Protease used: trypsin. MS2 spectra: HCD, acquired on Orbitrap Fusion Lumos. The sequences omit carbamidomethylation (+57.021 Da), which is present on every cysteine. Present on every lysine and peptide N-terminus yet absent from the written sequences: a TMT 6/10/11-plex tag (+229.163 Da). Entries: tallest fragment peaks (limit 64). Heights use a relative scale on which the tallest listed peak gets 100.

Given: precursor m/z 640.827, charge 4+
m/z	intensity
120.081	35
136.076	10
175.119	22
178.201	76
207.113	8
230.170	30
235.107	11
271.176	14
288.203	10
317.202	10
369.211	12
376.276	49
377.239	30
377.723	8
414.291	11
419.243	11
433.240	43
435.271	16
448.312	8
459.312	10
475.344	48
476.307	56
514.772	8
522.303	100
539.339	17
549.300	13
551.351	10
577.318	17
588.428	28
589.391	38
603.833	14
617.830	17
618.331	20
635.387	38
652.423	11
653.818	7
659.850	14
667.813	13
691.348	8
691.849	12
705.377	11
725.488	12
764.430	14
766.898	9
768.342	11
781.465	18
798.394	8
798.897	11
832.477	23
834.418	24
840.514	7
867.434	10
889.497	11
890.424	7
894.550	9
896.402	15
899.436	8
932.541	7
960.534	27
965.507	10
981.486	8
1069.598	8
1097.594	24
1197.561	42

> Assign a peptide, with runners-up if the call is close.
* FVLQDGAHHM(+15.99)VDSNEISFIR, 99%

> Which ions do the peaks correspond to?
F immonium at 120.081 | y1 at 175.119 | int. SF-CO at 207.113 | whole tag at 230.170 | int. SF at 235.107 | y2-NH3 at 271.176 | y2 at 288.203 | b1 at 377.239 | y3 at 435.271 | a2 at 448.312 | b2 at 476.307 | y4 at 522.303 | b8 2+ at 549.300 | b3 at 589.391 | b9 2+ at 617.830 | b9 2+ isotope at 618.331 | y5 at 635.387 | b10 2+ at 691.348 | b10 2+ isotope at 691.849 | y6 at 764.430 | b12 2+ at 798.394 | b12 2+ isotope at 798.897 | b5 at 832.477 | b6 at 889.497 | b14-NH3 2+ at 890.424 | a7 at 932.541 | b7 at 960.534 | y8 at 965.507 | a8 at 1069.598 | b8 at 1097.594
Probable co-eluting peptide: SPYQEFTDHLVK [z=3] - y1 at 376.276 | y2 at 475.344 | b3 at 577.318 | y3 at 588.428 | b4 at 705.377 | y4 at 725.488 | b5 at 834.418 | y5 at 840.514 | b6 at 981.486 | b8 at 1197.561